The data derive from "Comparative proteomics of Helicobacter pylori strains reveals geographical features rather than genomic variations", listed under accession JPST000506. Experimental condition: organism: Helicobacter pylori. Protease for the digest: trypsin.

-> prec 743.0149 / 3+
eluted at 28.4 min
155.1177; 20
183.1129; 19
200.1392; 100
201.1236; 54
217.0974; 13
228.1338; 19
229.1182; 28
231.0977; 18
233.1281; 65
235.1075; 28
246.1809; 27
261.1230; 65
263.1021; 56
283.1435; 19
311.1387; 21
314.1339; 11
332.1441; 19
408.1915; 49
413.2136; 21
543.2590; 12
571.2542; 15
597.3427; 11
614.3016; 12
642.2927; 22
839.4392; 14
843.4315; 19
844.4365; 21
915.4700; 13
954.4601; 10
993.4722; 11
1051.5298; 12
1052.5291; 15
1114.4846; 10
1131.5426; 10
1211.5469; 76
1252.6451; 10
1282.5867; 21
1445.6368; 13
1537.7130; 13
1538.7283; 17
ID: NITETMPYFHNGQFWDVK
Est. probability: 0.60
Observed mass: 2226.023 Da
Explained peaks:
155.1177; 20 = ?
183.1129; 19 = ?
200.1392; 100 = a(2)
201.1236; 54 = ?
217.0974; 13 = ?
228.1338; 19 = b(2)
229.1182; 28 = ?
231.0977; 18 = ?
233.1281; 65 = ?
235.1075; 28 = ?
246.1809; 27 = y(2)
261.1230; 65 = ?
263.1021; 56 = ?
283.1435; 19 = ?
311.1387; 21 = ?
314.1339; 11 = ?
332.1441; 19 = ?
408.1915; 49 = ?
413.2136; 21 = ?
543.2590; 12 = ?
571.2542; 15 = ?
597.3427; 11 = ?
614.3016; 12 = ?
642.2927; 22 = ?
839.4392; 14 = ?
843.4315; 19 = ?
844.4365; 21 = ?
915.4700; 13 = ?
954.4601; 10 = ?
993.4722; 11 = y(8)
1051.5298; 12 = ?
1052.5291; 15 = ?
1114.4846; 10 = ?
1131.5426; 10 = ?
1211.5469; 76 = ?
1252.6451; 10 = ?
1282.5867; 21 = ?
1445.6368; 13 = ?
1537.7130; 13 = y(12)
1538.7283; 17 = y(12) iso1